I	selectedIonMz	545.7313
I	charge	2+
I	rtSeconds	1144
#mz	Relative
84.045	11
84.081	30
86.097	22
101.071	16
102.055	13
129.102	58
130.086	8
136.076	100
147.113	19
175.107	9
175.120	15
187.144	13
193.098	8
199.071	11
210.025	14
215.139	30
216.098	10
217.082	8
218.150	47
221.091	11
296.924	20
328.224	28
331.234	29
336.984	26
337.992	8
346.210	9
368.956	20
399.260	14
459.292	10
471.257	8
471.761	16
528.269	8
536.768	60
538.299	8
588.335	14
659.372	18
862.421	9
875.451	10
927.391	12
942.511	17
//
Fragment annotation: [(175.107, "y_2"), (927.391, "y_9"), (221.091, "b_2"), (193.098, "a_2"), (84.045, "imm Q-NH3"), (101.071, "imm Q"), (136.076, "imm Y")]
Leading candidate: YGDNNHSQGV
Posterior probability: 0.60
Also possible: none

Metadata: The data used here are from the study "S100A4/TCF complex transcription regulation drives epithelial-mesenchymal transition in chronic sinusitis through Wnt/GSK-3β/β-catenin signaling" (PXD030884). The specimen is from Homo sapiens. Sample details: material: nasal mucosa tissue; clinical group: chronic rhinosinusitis. The peptides result from digestion with trypsin. Mass spectrometer: Q Exactive HF. Fragmentation method: HCD.